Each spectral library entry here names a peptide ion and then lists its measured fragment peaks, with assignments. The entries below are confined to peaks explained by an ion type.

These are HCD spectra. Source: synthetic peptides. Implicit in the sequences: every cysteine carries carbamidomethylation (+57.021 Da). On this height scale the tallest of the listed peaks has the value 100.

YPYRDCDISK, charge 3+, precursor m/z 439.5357
* 129.10 : 7 <y1-H2O>
* 130.09 : 2 <y1-NH3>
* 136.08 : 47 <immonium Y>
* 147.11 : 5 <y1>
* 201.12 : 1 <internal IS>
* 216.13 : 2 <y2-H2O>
* 233.13 : 5 <a2>
* 234.14 : 6 <y2>
* 261.12 : 2 <b2>
* 347.23 : 4 <y3>
* 385.18 : 31 <y9^3>
* 447.21 : 2 <y7^2>
* 485.69 : 3 <b7^2>
* 528.74 : 23 <y8^2>
* 532.25 : 2 <internal PYRD>
* 568.26 : 2 <y9-H2O^2>
* 568.76 : 3 <y9-NH3^2>
* 577.27 : 100 <y9^2>
* 622.29 : 2 <y5>
* 807.31 : 6 <internal PYRDCD>
* 970.37 : 1 <b7>
Posterior probability: 0.99

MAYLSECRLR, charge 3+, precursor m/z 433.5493
* 136.08 : 3 <immonium Y>
* 175.09 : 12 <a2>
* 175.12 : 2 <y1>
* 203.08 : 10 <b2>
* 302.67 : 2 <y4^2>
* 366.15 : 2 <b3>
* 366.19 : 1 <y8^3>
* 410.71 : 7 <y6^2>
* 427.87 : 2 <p-NH3^3>
* 467.25 : 13 <y7^2>
* 539.78 : 100 <y8-H2O^2>
* 548.78 : 72 <y8^2>
* 584.30 : 62 <y9^2>
Posterior probability: 0.99